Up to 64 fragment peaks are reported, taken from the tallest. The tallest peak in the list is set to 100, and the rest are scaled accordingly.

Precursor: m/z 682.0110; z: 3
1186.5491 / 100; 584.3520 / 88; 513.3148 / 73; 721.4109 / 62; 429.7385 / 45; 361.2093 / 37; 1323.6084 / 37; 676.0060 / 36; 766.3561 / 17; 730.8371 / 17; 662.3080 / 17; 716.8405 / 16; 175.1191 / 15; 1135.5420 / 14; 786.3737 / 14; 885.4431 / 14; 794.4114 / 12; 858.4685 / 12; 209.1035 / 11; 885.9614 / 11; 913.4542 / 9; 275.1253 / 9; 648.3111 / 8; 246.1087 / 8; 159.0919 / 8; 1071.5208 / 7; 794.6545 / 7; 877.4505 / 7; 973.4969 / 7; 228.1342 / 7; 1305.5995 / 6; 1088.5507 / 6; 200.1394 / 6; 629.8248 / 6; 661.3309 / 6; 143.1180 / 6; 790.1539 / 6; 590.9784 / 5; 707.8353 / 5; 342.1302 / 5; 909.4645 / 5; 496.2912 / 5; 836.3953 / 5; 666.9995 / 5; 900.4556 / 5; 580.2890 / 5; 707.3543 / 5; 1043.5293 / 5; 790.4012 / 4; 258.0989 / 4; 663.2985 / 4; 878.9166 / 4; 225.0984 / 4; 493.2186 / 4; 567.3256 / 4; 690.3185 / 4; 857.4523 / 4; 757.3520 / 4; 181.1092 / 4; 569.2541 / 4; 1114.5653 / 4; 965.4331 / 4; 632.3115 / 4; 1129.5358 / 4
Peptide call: (+57.02)-SEGGRIEVWDHHAPQLR
Conf.: moderate, 70%
Observed mass: 2043.011 Da
Peak labels: 159.0919 -> W immonium; 175.1191 -> y1; 181.1092 -> int(HA-CO); 209.1035 -> int(HA); 246.1087 -> a2; 275.1253 -> int(HH); 361.2093 -> y6++; 429.7385 -> y7++; 496.2912 -> y4-NH3; 513.3148 -> y4; 567.3256 -> y5-NH3; 580.2890 -> y9++; 584.3520 -> y5; 590.9784 -> y15+++; 629.8248 -> y10++; 662.3080 -> b11++; 676.0060 -> precursor-H2O+++; 721.4109 -> y6; 730.8371 -> b12++; 757.3520 -> b13-H2O++; 766.3561 -> b13++; 786.3737 -> b7; 857.4523 -> y14++; 858.4685 -> y7; 877.4505 -> y15-NH3++; 878.9166 -> b15++; 885.4431 -> b8; 885.9614 -> y15++; 973.4969 -> y8; 1043.5293 -> a9; 1071.5208 -> b9; 1186.5491 -> b10; 1305.5995 -> b11-H2O; 1323.6084 -> b11

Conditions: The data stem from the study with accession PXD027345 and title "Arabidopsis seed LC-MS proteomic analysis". The origin of the sample is Arabidopsis thaliana. The sample: strain: Columbia-0; material: germinating seeds; genotype: wild type; extract: total protein, chloroform/methanol precipitation, tryptic digest. Digestion of the proteins employed trypsin. Acquired on Q Exactive HF with HCD.